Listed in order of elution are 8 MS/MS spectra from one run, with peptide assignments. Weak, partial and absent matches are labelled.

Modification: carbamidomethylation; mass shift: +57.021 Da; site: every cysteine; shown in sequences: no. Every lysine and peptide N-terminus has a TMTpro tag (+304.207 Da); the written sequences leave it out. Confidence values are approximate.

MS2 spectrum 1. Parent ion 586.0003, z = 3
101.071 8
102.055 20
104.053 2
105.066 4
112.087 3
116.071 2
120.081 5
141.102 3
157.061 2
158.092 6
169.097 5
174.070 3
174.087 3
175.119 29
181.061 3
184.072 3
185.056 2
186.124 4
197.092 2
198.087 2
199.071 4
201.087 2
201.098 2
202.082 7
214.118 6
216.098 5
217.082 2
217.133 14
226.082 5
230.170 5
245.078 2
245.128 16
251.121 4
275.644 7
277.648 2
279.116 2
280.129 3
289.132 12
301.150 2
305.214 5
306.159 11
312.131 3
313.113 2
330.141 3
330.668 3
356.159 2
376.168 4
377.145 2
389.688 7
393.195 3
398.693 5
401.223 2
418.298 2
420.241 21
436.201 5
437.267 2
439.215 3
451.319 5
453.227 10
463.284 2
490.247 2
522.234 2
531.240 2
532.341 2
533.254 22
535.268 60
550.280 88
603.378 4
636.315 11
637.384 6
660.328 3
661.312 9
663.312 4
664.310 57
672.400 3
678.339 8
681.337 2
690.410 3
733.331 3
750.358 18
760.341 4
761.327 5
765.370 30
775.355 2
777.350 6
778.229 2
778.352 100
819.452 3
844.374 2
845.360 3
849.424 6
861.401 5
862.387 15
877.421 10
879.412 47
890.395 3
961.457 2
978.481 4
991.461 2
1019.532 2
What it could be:
  IGGASEAEVGEK as its M+1 isotope 0.75
Peak annotations: 102.055 -> Imm-E | 305.214 -> tag ion | 418.298 -> b(1) | 451.319 -> y(1) | 532.341 -> b(3) | 603.378 -> b(4) | 637.384 -> y(3) | 672.400 -> b(5)-H2O | 690.410 -> b(5) | 819.452 -> b(6) | 1019.532 -> b(8)

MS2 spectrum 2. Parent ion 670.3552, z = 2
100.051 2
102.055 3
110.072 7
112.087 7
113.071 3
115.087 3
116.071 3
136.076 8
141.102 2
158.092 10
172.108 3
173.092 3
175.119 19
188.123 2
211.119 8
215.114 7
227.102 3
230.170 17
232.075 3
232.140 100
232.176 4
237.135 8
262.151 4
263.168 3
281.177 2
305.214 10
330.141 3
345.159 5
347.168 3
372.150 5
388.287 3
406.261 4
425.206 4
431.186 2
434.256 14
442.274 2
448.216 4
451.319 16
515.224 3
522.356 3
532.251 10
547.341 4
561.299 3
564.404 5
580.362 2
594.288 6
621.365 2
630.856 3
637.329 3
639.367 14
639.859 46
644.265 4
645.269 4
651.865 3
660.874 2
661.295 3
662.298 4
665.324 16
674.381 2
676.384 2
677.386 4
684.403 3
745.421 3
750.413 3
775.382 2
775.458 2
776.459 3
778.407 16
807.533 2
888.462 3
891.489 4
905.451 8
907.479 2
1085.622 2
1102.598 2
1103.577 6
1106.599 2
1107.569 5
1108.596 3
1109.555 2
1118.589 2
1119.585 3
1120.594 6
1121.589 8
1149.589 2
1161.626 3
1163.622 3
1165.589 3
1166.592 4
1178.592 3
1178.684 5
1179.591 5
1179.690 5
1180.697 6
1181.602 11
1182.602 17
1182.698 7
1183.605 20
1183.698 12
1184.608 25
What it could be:
  ECALLTDGR as its M+1 isotope 0.99
Formula: C49[13C]7H96N14[15N]2O19S | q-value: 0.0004 | Order taken from the database: none
Peak annotations: 102.055 -> Imm-E | 112.087 -> Imm-R-NH3 | 158.092 -> y(1)-NH3 | 175.119 -> y(1) | 215.114 -> y(2)-NH3 | 232.140 -> y(2) | 305.214 -> tag ion | 330.141 -> y(3)-NH3 | 345.159 -> int(CAL) | 347.168 -> y(3) | 406.261 -> a(1) | 431.186 -> y(4)-NH3 | 434.256 -> b(1) | 448.216 -> y(4) | 561.299 -> y(5) | 594.288 -> b(2) | 637.329 -> a(3) | 665.324 -> b(3) | 674.381 -> y(6) | 745.421 -> y(7) | 750.413 -> a(4) | 778.407 -> b(4) | 891.489 -> b(5) | 905.451 -> y(8) | 1107.569 -> b(7)

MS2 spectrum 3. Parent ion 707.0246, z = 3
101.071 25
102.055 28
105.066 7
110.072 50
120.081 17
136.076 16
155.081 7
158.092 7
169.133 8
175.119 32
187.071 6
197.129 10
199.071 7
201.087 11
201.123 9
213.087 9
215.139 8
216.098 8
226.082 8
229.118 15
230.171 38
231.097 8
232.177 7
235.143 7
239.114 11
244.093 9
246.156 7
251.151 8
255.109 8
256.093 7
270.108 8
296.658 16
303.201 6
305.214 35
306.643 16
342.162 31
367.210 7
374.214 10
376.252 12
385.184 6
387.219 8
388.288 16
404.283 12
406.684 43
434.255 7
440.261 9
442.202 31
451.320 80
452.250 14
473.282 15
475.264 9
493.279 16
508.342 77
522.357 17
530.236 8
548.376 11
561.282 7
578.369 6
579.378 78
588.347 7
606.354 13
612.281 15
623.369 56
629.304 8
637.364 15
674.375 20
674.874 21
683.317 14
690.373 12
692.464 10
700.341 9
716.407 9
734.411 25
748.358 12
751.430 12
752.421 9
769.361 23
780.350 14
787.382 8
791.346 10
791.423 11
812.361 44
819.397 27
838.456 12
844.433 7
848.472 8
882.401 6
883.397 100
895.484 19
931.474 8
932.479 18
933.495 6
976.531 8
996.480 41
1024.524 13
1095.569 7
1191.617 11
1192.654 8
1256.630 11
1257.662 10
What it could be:
  M(ox)CAEAIVEGSQN(deam)GK 0.99
Formula: C75[13C]14H149N19[15N]4O31S2 | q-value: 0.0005 | Protein match: Geranylgeranyl diphosphate reductase, chloroplastic (CHLP, Q9CA67) | Taxon: Arabidopsis thaliana | Order taken from the database: none
Peak annotations: 101.071 -> Imm-Q | 102.055 -> Imm-E | 305.214 -> tag ion | 451.320 -> y(1) | 452.250 -> b(1) | 508.342 -> y(2) | 612.281 -> b(2) | 623.369 -> y(3) | 683.317 -> b(3) | 748.358 -> b(4)-CH4SO | 751.430 -> y(4) | 812.361 -> b(4) | 819.397 -> b(5)-CH4SO | 838.456 -> y(5) | 883.397 -> b(5) | 895.484 -> y(6) | 932.479 -> b(6)-CH4SO | 996.480 -> b(6) | 1024.524 -> y(7)

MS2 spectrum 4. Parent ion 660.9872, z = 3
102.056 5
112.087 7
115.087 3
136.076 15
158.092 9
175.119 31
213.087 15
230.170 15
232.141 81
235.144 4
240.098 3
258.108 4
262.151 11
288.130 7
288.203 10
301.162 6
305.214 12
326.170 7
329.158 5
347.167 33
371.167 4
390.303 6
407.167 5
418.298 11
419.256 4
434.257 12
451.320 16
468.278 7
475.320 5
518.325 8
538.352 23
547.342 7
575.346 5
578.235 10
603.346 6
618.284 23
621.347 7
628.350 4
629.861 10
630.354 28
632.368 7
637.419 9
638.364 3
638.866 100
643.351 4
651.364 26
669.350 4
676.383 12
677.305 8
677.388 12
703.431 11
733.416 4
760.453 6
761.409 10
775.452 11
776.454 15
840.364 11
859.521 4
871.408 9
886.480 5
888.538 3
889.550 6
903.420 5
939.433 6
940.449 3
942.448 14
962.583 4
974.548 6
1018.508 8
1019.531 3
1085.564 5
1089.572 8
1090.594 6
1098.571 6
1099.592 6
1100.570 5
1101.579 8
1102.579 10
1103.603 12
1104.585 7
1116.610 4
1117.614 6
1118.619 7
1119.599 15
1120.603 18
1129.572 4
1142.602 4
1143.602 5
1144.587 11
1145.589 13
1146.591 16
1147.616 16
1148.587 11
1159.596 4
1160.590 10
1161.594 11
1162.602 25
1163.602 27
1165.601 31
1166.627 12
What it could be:
  YSNSDAVVYVGCGER as its M+1 isotope 0.90
Formula: C78[13C]7H131N21[15N]2O29S | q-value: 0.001 | Order taken from the database: S2-N3, S4-D5, G11-E14
Peak annotations: 102.056 -> Imm-E | 112.087 -> Imm-R-NH3 | 136.076 -> Imm-Y | 158.092 -> y(1)-NH3 | 175.119 -> y(1) | 305.214 -> tag ion | 468.278 -> b(1) | 578.235 -> y(5) | 669.350 -> b(3) | 677.305 -> y(6) | 840.364 -> y(7) | 871.408 -> b(5) | 939.433 -> y(8) | 942.448 -> b(6)

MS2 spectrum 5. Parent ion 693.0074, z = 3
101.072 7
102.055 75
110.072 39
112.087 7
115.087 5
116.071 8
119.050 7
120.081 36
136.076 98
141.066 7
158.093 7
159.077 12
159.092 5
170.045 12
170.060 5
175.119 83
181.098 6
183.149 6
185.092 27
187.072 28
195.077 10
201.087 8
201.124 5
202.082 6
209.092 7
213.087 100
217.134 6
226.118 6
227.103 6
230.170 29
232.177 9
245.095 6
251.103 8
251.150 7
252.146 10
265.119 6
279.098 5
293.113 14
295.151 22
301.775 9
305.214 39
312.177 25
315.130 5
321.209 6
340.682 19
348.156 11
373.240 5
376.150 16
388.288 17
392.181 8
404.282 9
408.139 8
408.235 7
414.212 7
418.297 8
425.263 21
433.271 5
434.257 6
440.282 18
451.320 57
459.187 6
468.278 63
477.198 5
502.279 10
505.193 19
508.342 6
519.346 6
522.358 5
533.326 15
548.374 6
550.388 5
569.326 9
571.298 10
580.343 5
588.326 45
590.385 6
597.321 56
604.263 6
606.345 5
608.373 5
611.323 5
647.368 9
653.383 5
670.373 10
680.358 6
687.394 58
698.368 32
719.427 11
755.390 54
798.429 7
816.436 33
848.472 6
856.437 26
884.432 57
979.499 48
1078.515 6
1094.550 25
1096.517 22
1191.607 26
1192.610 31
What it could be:
  YETGEPDYEVYLHR as its M+2 isotope 0.99
Formula: C88[13C]7H136N20[15N]2O30 | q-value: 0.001 | Order taken from the database: P6-D7
Peak annotations: 102.055 -> Imm-E | 110.072 -> Imm-H | 112.087 -> Imm-R-NH3 | 136.076 -> Imm-Y | 141.066 -> int(TG-H2O) | 158.093 -> y(1)-NH3 | 159.077 -> int(TG) | 175.119 -> y(1) | 185.092 -> int(PD-CO) | 187.072 -> int(GE) | 209.092 -> int(EP-H2O) | 213.087 -> int(PD) | 227.103 -> int(EP) | 251.103 -> int(DY-CO) | 251.150 -> int(LH) | 265.119 -> int(YE-CO) | 279.098 -> int(DY) | 293.113 -> int(YE) | 295.151 -> y(2)-NH3 | 305.214 -> tag ion | 312.177 -> y(2) | 376.150 -> int(PDY) | 392.181 -> int(YEV) | 408.139 -> int(DYE) | 408.235 -> y(3)-NH3 | 414.212 -> int(YLH) | 425.263 -> y(3) | 440.282 -> a(1) | 468.278 -> b(1) | 505.193 -> int(EPDY) | 569.326 -> a(2) | 571.298 -> y(4)-NH3 | 588.326 -> y(4) | 597.321 -> b(2) | 604.263 -> int(PDYEV) | 670.373 -> a(3) | 680.358 -> b(3)-H2O | 687.394 -> y(5) | 698.368 -> b(3) | 755.390 -> b(4) | 798.429 -> y(6)-H2O | 816.436 -> y(6) | 856.437 -> a(5) | 884.432 -> b(5) | 979.499 -> y(7) | 1096.517 -> b(7)

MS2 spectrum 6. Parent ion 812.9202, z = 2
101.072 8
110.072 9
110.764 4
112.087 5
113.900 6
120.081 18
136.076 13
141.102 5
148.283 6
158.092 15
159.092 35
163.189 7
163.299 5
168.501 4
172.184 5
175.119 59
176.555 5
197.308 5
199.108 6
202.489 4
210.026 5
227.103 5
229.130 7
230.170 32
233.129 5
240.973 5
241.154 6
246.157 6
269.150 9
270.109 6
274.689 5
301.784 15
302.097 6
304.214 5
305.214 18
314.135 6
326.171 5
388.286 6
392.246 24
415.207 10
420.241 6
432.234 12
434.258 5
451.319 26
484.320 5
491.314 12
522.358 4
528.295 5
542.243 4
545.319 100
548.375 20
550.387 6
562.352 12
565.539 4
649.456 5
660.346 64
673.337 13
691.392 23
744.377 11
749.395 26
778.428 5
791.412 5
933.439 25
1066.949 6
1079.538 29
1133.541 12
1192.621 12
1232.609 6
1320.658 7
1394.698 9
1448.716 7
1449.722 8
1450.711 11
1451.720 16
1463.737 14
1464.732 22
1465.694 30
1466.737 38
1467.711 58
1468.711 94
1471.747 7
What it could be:
  SVAESADDLWAR as its M+1 isotope 0.99
Formula: C64[13C]7H111N17[15N]2O24 | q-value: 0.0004 | Order taken from the database: A6-D7
Peak annotations: 112.087 -> Imm-R-NH3 | 158.092 -> y(1)-NH3 | 159.092 -> Imm-W | 175.119 -> y(1) | 229.130 -> y(2)-NH3 | 246.157 -> y(2) | 302.097 -> int(ADD) | 305.214 -> tag ion | 392.246 -> b(1) | 415.207 -> y(3)-NH3 | 432.234 -> y(3) | 491.314 -> b(2) | 528.295 -> y(4)-NH3 | 545.319 -> y(4) | 562.352 -> b(3) | 660.346 -> y(5) | 691.392 -> b(4) | 778.428 -> b(5) | 933.439 -> y(8) | 1232.609 -> y(11) | 1449.722 -> b(11)

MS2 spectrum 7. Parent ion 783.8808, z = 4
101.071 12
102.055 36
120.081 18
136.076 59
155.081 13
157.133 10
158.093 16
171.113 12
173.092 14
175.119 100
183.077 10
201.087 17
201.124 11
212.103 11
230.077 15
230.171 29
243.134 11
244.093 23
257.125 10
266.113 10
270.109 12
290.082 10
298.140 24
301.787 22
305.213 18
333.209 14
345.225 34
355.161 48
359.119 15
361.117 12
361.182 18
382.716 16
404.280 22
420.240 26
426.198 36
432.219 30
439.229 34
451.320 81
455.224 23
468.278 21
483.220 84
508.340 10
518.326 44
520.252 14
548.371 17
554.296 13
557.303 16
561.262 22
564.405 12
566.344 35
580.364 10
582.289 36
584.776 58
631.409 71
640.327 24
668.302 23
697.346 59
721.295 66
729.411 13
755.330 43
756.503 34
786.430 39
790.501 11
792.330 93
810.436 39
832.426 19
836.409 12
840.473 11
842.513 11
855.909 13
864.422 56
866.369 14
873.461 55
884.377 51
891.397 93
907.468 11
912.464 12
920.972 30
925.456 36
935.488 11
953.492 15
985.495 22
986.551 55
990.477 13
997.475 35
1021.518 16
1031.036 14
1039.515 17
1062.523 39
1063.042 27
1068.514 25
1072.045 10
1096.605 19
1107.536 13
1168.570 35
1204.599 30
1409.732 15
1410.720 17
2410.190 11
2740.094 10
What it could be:
  VNLPNGDM(ox)VGHTGDIEATVVACEAADR as its M+1 isotope 0.99
Formula: C123[13C]7H212N36[15N]2O47S2 | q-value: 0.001 | Order taken from the database: P4-N5, G6-D14, A17-T18, A25-D26
Peak annotations: 102.055 -> Imm-E | 158.093 -> y(1)-NH3 | 175.119 -> y(1) | 305.213 -> tag ion | 361.117 -> int(ACE) | 361.182 -> y(3) | 404.280 -> b(1) | 432.219 -> y(4) | 439.229 -> int(NLPN) | 518.326 -> b(2) | 561.262 -> y(5) | 631.409 -> b(3) | 721.295 -> y(6) | 792.330 -> y(7) | 842.513 -> b(5) | 855.909 -> b(14)-NH3++ | 864.422 -> b(14)++ | 891.397 -> y(8) | 912.464 -> b(15)-NH3++ | 920.972 -> b(15)++ | 985.495 -> b(16)++ | 990.477 -> y(9) | 1062.523 -> b(18)-H2O++

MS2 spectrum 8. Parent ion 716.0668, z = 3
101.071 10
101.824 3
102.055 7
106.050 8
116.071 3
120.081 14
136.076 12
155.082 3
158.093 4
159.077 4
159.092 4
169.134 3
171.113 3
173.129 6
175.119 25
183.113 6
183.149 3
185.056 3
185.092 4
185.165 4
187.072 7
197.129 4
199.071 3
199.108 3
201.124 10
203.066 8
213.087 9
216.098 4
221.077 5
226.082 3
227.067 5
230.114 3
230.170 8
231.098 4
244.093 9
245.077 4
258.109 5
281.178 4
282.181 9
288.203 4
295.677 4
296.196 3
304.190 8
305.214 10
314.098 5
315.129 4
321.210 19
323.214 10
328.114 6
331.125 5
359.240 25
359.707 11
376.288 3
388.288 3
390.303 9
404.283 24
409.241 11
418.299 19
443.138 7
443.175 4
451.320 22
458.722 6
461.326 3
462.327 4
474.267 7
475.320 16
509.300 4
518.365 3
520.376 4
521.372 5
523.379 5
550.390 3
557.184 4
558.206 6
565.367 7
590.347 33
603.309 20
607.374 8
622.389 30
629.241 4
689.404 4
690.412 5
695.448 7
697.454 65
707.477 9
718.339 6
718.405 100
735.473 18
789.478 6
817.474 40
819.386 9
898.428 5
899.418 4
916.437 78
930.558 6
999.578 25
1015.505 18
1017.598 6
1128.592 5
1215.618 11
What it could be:
  VADQVLSIVPTDEDAIR as its M+1 isotope 0.99
Formula: C87[13C]7H158N22[15N]2O32 | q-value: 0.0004 | Order taken from the database: none
Peak annotations: 101.071 -> Imm-Q | 102.055 -> Imm-E | 158.093 -> y(1)-NH3 | 159.077 -> int(AD-CO) | 169.134 -> int(VP-CO) | 171.113 -> int(PT-CO) | 173.129 -> int(LS-CO) | 175.119 -> y(1) | 183.113 -> int(LS-H2O) | 187.072 -> int(AD) | 197.129 -> int(VP) | 199.108 -> int(PT) | 201.124 -> int(LS) | 216.098 -> int(DQ-CO) | 227.067 -> int(DE-H2O) | 244.093 -> int(DQ) | 245.077 -> int(DE) | 288.203 -> y(2) | 305.214 -> tag ion | 315.129 -> int(ADQ) | 359.240 -> y(3) | 376.288 -> a(1) | 404.283 -> b(1) | 443.175 -> int(PTDE) | 458.722 -> y(8)++ | 474.267 -> y(4) | 475.320 -> b(2) | 558.206 -> int(PTDED) | 590.347 -> b(3) | 603.309 -> y(5) | 629.241 -> int(PTDEDA) | 690.412 -> a(4) | 718.339 -> y(6) | 718.405 -> b(4) | 789.478 -> a(5) | 817.474 -> b(5) | 819.386 -> y(7) | 898.428 -> y(8)-H2O | 899.418 -> y(8)-NH3 | 916.437 -> y(8) | 930.558 -> b(6) | 999.578 -> b(7)-H2O | 1015.505 -> y(9) | 1017.598 -> b(7) | 1128.592 -> y(10) | 1215.618 -> y(11)

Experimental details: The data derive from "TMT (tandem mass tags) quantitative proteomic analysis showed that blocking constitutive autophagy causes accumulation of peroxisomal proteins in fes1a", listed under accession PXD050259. The origin of the sample is Arabidopsis thaliana. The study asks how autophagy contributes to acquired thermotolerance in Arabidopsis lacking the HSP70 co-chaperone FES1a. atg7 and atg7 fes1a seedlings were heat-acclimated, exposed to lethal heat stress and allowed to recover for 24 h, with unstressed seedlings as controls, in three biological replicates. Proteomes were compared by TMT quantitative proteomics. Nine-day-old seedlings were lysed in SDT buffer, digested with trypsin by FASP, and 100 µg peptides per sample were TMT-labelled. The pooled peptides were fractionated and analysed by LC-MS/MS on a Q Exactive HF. The sample: material: seedlings; medium: MS solid medium. Digestion of the proteins employed trypsin. Data were collected with HCD fragmentation on Q Exactive HF.